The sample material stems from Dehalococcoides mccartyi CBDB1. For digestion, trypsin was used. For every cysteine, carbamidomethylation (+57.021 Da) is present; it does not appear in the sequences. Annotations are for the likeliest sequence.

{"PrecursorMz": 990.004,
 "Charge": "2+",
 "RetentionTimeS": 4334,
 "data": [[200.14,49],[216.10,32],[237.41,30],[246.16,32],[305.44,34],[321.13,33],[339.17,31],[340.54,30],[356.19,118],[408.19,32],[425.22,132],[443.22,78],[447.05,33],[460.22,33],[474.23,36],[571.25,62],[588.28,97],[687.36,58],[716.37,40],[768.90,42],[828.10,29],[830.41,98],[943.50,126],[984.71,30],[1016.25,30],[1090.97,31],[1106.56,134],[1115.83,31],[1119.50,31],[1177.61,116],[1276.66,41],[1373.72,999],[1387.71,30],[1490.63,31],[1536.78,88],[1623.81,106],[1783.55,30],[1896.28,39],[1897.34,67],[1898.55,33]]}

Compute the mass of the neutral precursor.
1977.993 Da = 2 × (m/z − 1.00728).

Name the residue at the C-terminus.
R = arginine.

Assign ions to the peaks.
246.16 = y2 +AR, 716.37 = y7, 830.41 = y8 +N, 943.50 = y9 +L, 1106.56 = y10 +Y, 1177.61 = y11 +A, 1276.66 = y12 +V, 1373.72 = y13 +P, 687.36 = y13^2, 1536.78 = y14 +Y, 768.90 = y14^2, 1623.81 = y15 +S, 356.19 = b3 +NLQ, 443.22 = b4 +S, 339.17 = b3-NH3, 425.22 = b4-H2O, 588.28 = b5-H2O, 200.14 = a2, 216.10 = internal QS

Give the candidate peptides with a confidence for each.
NLQSYPVAYLNGENAVAR
Confidence: confident